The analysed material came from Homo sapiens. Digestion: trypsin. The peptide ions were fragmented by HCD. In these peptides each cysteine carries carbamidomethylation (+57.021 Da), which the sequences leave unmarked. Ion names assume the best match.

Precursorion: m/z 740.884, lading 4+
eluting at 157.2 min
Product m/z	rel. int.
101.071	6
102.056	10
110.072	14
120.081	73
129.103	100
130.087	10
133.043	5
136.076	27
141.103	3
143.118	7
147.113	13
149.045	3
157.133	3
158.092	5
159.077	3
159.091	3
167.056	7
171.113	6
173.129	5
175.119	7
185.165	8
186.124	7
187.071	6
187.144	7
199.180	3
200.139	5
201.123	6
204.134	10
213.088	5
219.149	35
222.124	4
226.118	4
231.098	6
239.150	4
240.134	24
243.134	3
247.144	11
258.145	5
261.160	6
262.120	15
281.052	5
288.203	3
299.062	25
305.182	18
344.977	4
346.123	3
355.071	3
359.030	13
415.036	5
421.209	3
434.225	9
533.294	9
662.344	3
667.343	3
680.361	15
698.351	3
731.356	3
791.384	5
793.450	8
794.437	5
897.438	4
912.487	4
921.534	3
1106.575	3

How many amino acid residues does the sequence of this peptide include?
25 amino acid residues.

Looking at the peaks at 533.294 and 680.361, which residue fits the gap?
Gap of 147.067 observed, consistent with residue mass 147.068 for phenylalanine (F).

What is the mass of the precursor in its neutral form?
2959.507 Da, obtained as 4 × (m/z − 1.00728).

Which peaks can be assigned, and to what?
{"imm Q": 101.071, "imm E": 102.056, "imm F": 120.081, "y1-H2O": 129.103, "y1-NH3": 130.087, "imm Y": 136.076, "internal-LG-CO": 143.118, "y1": 147.113, "internal-TG": 159.077, "internal-LG": 171.113, "y2-H2O": 186.124, "internal-GE": 187.071, "y2": 204.134, "internal-TE-H2O": 213.088, "a2": 219.149, "internal-TE": 231.098, "internal-EL": 243.134, "b2": 247.144, "y5-H2O 2+": 258.145, "internal-LF": 261.160, "y3": 305.182, "internal-ETD": 346.123, "internal-EKY": 421.209, "y4": 434.225, "y5": 533.294, "y6-H2O": 662.344, "b5": 667.343, "y6": 680.361, "y12 2+": 698.351, "y14 2+": 791.384, "y7": 793.450, "b7": 897.438, "y8": 921.534}

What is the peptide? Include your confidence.
- FVEKYTELQKLGETDEEKLFVETGK - very high

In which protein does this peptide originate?
Small ribosomal subunit protein mS23 (MRPS23, Q9Y3D9), residues 99 to 123.

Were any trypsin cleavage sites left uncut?
Yes; the enzyme missed 3, after K4, K10 and K18.